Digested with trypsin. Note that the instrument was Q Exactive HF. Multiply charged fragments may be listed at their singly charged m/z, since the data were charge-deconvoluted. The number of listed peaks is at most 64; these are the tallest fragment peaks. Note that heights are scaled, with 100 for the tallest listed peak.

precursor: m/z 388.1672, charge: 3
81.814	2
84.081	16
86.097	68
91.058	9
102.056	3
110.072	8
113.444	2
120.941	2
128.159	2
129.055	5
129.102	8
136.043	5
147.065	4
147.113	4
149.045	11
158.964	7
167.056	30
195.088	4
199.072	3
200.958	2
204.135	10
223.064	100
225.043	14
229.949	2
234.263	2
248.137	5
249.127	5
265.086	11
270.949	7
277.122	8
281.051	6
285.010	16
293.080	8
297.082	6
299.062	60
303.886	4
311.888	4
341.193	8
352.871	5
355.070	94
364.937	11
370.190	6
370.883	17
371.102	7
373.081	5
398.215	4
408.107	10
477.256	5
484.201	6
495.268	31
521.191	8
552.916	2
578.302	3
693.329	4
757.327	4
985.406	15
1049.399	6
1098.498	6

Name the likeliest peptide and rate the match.
1. IM(+31.99)EDM(+15.99)PGHGK	strong, 85%
2. none of these	very weak, 15%

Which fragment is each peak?
84.08	K-NH3 immonium
86.10	L/I immonium
102.06	E immonium
110.07	H immonium
129.10	y1-H2O+
147.11	y1+
204.14	y2+
248.14	y5++
249.13	a2+
277.12	b2+
341.19	y3+
398.22	y4+
408.11	internal-M(+31.99)ED
495.27	y5+
521.19	b4+
578.30	y6-CH4SO+
693.33	y7-CH4SO+
757.33	y7+
985.41	y9-CH4SO+
1049.40	y9+

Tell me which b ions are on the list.
b2 and b4.